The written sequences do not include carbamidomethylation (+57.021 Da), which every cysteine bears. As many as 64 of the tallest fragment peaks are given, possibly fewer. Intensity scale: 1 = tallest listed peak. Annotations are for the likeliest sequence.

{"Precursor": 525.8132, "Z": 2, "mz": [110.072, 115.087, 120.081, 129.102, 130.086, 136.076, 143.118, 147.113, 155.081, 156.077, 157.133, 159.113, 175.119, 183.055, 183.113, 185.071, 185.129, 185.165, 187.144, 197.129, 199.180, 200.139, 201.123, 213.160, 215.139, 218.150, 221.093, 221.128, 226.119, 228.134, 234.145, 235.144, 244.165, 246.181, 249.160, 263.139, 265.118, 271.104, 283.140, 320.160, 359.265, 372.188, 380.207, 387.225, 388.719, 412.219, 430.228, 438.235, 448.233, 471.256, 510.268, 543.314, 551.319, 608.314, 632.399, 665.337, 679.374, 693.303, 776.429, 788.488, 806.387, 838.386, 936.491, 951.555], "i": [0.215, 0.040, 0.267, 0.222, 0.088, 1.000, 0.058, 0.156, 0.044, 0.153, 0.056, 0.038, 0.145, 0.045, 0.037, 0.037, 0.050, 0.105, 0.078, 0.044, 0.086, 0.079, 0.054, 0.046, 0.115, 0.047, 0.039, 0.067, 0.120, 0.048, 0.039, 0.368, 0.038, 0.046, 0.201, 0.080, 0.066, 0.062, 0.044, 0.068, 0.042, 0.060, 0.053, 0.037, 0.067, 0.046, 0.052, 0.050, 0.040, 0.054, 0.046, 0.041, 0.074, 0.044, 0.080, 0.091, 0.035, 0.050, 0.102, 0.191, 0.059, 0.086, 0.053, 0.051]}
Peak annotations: imm(Y) 136.076, a2 235.144, y1-H2O 129.102, y8 788.488, y1 147.113, y1-NH3 130.086, y6 632.399, b2 263.139, b3 320.160, y9 951.555, y2 246.181, y3 359.265, int(TTAL) 387.225
ID: VYGVTTALVK
Conf.: 99%
Competing matches: nothing close
Mods: none
Error: -0.2 ppm
Bonds covered: 7 of 9
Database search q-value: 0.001

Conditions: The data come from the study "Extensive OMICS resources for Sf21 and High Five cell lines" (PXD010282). The study's record names Spodoptera frugiperda and Trichoplusia ni. The sample: strain: Sf21; material: cells; extract: tryptic peptides, high pH reversed-phase prefractionated; method: MaxQuant Andromeda peak list, HCD FTMS. Enzyme: trypsin. These are deconvoluted peaks, so an ion of higher charge, the precursor included, can appear at its 1+ m/z.